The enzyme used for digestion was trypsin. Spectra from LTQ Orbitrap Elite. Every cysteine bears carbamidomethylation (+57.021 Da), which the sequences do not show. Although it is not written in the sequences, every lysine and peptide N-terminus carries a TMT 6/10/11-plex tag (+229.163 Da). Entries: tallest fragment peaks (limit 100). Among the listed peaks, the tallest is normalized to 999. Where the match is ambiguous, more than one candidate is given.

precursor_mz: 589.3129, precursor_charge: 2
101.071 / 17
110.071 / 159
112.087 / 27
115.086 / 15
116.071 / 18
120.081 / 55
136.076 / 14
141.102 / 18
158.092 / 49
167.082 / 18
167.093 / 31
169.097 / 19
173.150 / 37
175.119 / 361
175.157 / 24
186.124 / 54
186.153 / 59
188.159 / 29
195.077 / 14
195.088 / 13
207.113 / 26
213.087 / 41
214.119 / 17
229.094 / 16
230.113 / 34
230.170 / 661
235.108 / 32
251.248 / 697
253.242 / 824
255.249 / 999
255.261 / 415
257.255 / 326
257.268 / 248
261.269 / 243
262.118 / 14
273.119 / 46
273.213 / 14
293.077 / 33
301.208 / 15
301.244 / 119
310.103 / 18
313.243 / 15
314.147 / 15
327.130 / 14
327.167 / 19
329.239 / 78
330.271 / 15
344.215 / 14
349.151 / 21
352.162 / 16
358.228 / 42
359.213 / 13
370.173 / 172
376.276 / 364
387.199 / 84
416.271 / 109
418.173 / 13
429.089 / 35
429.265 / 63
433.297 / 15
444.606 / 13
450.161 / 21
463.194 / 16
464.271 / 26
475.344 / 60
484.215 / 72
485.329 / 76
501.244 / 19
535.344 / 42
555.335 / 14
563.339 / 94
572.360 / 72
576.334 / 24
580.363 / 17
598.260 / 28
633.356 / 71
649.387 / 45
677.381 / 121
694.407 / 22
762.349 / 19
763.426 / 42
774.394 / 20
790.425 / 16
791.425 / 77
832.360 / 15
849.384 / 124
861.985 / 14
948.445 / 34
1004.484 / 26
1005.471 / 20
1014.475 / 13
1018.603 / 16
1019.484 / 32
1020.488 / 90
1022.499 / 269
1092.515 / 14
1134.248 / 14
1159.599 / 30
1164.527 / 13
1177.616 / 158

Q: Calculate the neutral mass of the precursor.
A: 1176.611 Da, found by subtracting 1.00728 from the m/z and multiplying the difference by 2.

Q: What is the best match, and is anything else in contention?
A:
* VSFNNPDR (99%)

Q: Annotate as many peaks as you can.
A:
230.170  cleaved tag
175.119  y1
370.173  y3-NH3
1177.616  precursor
849.384  y7
677.381  b4
301.244  a1
416.271  b2
563.339  b3
387.199  y3
329.239  b1
791.425  b5
484.215  y4-NH3
120.081  immonium F
158.092  y1-NH3
273.119  y2-NH3
649.387  a4
763.426  a5
535.344  a3
598.260  y5-NH3
112.087  immonium R-NH3
774.394  b5-NH3
501.244  y4
762.349  y6
832.360  y7-NH3

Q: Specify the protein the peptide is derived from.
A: UV excision repair protein RAD23 (A0A3Q2EG78), residues 186 to 193.

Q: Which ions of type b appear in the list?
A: b1, b2, b3, b4 and b5.